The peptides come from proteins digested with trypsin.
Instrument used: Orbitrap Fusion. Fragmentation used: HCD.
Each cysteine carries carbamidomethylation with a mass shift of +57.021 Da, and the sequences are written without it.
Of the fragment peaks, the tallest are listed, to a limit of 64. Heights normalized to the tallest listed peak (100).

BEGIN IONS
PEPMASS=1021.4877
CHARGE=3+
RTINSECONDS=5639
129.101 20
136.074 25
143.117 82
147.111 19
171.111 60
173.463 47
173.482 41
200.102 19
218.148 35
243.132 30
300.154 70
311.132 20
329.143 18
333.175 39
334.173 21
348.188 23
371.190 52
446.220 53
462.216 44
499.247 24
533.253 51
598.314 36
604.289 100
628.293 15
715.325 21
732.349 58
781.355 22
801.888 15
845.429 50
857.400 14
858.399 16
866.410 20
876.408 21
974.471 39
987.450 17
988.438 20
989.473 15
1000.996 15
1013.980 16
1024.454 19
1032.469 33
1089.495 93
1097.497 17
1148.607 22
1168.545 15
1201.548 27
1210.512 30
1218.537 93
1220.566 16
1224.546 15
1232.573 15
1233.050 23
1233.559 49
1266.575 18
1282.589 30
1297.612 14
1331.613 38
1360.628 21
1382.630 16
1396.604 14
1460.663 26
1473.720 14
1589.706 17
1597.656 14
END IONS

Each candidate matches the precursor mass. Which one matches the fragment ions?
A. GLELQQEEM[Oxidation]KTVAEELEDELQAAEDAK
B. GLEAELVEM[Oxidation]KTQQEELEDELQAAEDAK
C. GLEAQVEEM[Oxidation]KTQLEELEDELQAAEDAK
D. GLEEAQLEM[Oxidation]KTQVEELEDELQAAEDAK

Selected: C, GLEAQVEEM[Oxidation]KTQLEELEDELQAAEDAK.

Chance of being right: 0.99
Ion assignments:
129.101	y1-H2O
143.117	a2
147.111	y1
171.111	b2
200.102	int. AQ
218.148	y2
243.132	int. LE
300.154	b3
311.132	int. EAQ-H2O
329.143	int. EAQ
333.175	y3
371.190	b4
462.216	y4
499.247	b5
533.253	y5
598.314	b6
604.289	y6
715.325	y7-NH3
732.349	y7
801.888	b14++
845.429	y8
857.400	b15-H2O++
866.410	b15++
974.471	y9
1089.495	y10
1168.545	y20++
1218.537	y11
1224.546	y21-NH3++
1232.573	b11
1233.050	y21++
1233.559	y21++ isotope
1282.589	y22++
1331.613	y12
1360.628	b12
1460.663	y13
1473.720	b13
1589.706	y14
Likely co-fragmented peptide: LAYVSNWGEGWGFMPSDK (2+, m/z 1022.47): b3 348.188, y4 446.220, y9 1024.454, y11 1210.512, y14 1597.656